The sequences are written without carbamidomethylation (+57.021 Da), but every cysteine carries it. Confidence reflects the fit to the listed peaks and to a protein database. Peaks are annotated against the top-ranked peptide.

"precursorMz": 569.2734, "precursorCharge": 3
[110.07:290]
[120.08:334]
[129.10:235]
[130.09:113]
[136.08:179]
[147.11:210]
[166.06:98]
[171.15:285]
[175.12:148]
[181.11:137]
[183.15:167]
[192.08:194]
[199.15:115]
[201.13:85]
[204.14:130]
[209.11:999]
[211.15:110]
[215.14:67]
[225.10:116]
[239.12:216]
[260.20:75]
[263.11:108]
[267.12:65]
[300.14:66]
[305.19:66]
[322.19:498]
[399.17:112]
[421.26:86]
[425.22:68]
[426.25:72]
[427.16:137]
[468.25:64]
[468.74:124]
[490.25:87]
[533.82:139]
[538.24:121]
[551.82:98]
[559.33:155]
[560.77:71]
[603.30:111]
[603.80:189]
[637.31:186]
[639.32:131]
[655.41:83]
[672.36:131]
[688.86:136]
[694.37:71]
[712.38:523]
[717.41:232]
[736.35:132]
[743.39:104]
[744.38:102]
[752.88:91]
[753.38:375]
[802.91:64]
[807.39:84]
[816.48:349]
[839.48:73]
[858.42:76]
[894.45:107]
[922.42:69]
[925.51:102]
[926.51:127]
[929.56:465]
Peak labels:
  175.12 y1+ +R
  490.25 y4+ +PAM(ox)
  736.35 y6+ +YT(-h2o)
  807.39 y7+ +A
  922.42 y8+ +D
  239.12 b2+ +TH
  538.24 b5+ +NQG
  637.31 b6+ +V
  426.25 y4-CH4SO+
  672.36 y6-CH4SO+
  743.39 y7-CH4SO+
  858.42 y8-CH4SO+
  110.07 Imm-H
  120.08 Imm-F
  136.08 Imm-Y
Likeliest peptide: THNQGVFDAYT(-h2o)PAM(ox)R, medium, 70%
Observed mass: 1704.798 Da

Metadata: Sample conditions: material: bacterial cells; medium: meat simulation medium; time: exponential growth phase. The protease used was trypsin. Instrument: Q Exactive HF-X (fragmentation by HCD).